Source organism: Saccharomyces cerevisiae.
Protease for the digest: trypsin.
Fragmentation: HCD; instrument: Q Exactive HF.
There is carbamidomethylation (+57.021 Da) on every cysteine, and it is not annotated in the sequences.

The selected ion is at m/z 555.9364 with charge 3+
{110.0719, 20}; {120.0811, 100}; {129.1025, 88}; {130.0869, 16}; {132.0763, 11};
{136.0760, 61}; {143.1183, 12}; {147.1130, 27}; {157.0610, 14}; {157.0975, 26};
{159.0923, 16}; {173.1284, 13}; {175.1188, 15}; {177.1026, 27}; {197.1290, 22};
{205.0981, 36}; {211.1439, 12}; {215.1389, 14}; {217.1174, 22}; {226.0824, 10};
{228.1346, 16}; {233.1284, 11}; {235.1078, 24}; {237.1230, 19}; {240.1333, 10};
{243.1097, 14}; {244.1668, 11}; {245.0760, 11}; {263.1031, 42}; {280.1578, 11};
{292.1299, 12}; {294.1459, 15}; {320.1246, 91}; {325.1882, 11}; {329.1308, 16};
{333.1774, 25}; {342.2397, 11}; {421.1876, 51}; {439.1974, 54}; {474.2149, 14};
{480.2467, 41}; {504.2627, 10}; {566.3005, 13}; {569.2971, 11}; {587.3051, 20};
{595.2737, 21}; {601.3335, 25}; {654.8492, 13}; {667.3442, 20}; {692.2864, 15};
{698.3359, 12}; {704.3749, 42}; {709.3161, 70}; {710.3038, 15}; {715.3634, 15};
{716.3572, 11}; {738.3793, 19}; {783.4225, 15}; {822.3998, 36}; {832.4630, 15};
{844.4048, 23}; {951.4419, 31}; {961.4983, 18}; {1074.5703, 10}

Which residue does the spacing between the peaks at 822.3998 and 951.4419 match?
The observed gap, 129.0421, agrees with the residue mass of glutamate (E), 129.0426.

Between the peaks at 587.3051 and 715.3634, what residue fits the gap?
Taking the difference yields 128.0583, in agreement with glutamine (Q), residue mass 128.0586.

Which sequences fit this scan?
TKDELQELNDFGEK
ID confidence: 0.99

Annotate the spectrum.
120.08 -> immonium F | 129.10 -> y1-H2O | 130.09 -> y1-NH3 | 147.11 -> y1 | 320.12 -> internal-DFG | 333.18 -> y3 | 474.21 -> b4 | 480.25 -> y4 | 569.30 -> b5-H2O | 587.31 -> b5 | 595.27 -> y5 | 692.29 -> y6-NH3 | 698.34 -> b6-NH3 | 709.32 -> y6 | 715.36 -> b6 | 822.40 -> y7 | 844.40 -> b7 | 951.44 -> y8

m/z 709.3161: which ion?
The m/z 709.3161 peak is y6, meaning the last 6 residues (NDFGEK), charge 1+.